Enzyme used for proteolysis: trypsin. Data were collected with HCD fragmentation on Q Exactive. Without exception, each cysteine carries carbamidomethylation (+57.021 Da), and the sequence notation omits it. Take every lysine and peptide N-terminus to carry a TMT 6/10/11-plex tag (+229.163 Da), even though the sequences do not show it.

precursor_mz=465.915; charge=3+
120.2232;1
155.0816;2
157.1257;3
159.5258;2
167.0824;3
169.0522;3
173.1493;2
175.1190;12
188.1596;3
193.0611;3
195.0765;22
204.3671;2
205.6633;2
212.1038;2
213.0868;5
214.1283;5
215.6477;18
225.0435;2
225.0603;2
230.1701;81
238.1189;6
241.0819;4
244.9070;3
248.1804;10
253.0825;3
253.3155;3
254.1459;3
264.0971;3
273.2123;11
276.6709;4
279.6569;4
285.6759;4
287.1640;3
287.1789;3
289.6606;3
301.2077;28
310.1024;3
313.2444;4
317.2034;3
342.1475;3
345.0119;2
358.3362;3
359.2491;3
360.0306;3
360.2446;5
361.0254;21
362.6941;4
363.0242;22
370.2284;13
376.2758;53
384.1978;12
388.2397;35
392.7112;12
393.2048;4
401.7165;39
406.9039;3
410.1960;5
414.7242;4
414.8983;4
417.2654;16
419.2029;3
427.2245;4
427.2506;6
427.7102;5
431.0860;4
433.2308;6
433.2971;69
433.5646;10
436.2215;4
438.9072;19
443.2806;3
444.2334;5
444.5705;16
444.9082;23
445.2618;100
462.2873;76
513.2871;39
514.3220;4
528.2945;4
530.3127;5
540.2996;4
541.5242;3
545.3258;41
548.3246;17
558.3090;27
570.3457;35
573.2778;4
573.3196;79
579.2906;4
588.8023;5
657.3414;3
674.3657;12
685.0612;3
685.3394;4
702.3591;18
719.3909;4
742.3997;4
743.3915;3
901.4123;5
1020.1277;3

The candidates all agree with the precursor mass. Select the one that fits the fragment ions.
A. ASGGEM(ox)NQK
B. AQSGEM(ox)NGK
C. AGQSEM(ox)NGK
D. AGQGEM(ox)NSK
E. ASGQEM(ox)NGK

The answer is ASGQEM(ox)NGK, option E.

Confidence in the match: high, 99%
What each peak is: 230.1701 -> intact tag, 273.2123 -> a1+, 301.2077 -> b1+, 359.2491 -> y1-NH3+, 360.2446 -> a2+, 370.2284 -> b2-H2O+, 376.2758 -> y1+, 388.2397 -> b2+, 417.2654 -> a3+, 427.2506 -> b3-H2O+, 433.2971 -> y2+, 445.2618 -> b3+, 530.3127 -> y3-NH3+, 545.3258 -> a4+, 573.3196 -> b4+, 674.3657 -> a5+, 685.3394 -> b5-NH3+, 702.3591 -> b5+